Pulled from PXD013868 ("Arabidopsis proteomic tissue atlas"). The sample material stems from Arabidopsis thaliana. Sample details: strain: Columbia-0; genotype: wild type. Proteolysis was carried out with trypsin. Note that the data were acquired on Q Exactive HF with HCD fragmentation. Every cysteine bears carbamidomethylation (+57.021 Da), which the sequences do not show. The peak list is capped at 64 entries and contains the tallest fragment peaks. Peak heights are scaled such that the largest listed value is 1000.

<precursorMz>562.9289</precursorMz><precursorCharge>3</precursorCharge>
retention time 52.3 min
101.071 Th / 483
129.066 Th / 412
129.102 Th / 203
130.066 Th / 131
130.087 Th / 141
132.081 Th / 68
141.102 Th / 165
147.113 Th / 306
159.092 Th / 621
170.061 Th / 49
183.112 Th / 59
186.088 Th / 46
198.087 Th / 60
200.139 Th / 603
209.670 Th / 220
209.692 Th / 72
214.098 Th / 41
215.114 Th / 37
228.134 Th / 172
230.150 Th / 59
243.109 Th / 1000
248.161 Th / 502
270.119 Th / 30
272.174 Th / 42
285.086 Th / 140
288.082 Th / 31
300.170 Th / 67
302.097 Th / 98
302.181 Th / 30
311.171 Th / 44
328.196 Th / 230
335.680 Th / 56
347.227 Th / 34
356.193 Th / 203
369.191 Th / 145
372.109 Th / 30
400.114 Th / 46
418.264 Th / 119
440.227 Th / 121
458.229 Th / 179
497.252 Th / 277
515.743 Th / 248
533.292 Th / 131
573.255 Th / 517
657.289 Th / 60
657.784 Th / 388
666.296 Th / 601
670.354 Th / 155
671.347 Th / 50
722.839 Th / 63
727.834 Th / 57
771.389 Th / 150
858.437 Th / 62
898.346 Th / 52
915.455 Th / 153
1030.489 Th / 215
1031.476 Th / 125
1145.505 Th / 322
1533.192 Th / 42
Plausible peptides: {"GANLWDDGSTHDAVTK": 0.99}
Modified residues: none | Elemental formula: C71H107N21O27 | Calculated monoisotopic mass: 1685.7645 Da | Precursor mass error: +0.2 ppm | Explained intensity: 78% | Residues the ladder does not order: G1-A2, S9-T10
Ions assigned:
ion	m/z
a_2	101.071
b_2	129.066
y_1-H2O	129.102
y_1-NH3	130.087
y_1	147.113
immonium W	159.092
int(AN)	186.088
int(NL-CO)	200.139
a_3	215.114
int(NL)	228.134
y_2-H2O	230.150
b_3	243.109
y_2	248.161
int(LW-CO)	272.174
int(DDG)	288.082
int(LW)	300.170
a_4	328.196
y_6++	335.680
y_3	347.227
b_4	356.193
y_4	418.264
y_9++	458.229
y_10++	515.743
y_5	533.292
y_11++	573.255
y_12-NH3++	657.784
y_12++	666.296
y_6	670.354
y_13++	722.839
y_8	858.437
y_9	915.455
y_10	1030.489
y_11	1145.505